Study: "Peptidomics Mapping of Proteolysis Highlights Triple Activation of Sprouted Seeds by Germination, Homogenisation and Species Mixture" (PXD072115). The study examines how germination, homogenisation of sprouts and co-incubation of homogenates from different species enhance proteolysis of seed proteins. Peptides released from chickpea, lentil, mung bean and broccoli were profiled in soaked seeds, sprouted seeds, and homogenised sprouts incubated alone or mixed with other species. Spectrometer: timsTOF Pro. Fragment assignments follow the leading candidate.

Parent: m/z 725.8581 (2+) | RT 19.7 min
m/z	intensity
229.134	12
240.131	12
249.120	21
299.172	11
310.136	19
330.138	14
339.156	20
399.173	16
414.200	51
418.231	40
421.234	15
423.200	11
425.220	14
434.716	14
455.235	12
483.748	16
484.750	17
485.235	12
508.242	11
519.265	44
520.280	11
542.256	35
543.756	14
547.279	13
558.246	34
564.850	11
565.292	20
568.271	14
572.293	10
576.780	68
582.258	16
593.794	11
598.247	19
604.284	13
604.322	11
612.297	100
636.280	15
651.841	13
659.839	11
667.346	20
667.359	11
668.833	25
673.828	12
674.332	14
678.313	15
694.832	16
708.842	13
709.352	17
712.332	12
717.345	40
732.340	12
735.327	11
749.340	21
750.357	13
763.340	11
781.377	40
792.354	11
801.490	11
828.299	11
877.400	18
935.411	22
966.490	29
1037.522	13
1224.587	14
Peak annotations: b3 = 299.17; b4 = 414.20; y4 = 418.23; b9-H2O^2 = 434.72; y8^2 = 455.24; y9^2 = 483.75; b5 = 485.24; b10-H2O^2 = 508.24; y10^2 = 519.27; b6 = 542.26; y5-H2O = 547.28; y5 = 565.29; y11-NH3^2 = 568.27; y11^2 = 576.78; y12^2 = 612.30; y13-H2O^2 = 659.84; y13^2 = 668.83; parent-NH3^2 = 717.35; y7 = 781.38; y9 = 966.49; y10 = 1037.52
Assignment: NIADAGKDTFEAAK
Confidence: firm
Could also be: none in contention
Formula: C62H99N17O23 | Error: -5.7 ppm | Bond coverage: 9 of 13 | Protein match: Embryonic protein DC-8-like (LOC101509550, A0A1S2YPX2) | Location: 391-404 | Precursor neutral mass: 1449.702 Da | Specificity: one end was not made by the enzyme | Order taken from the database: D8-T9, E11-K14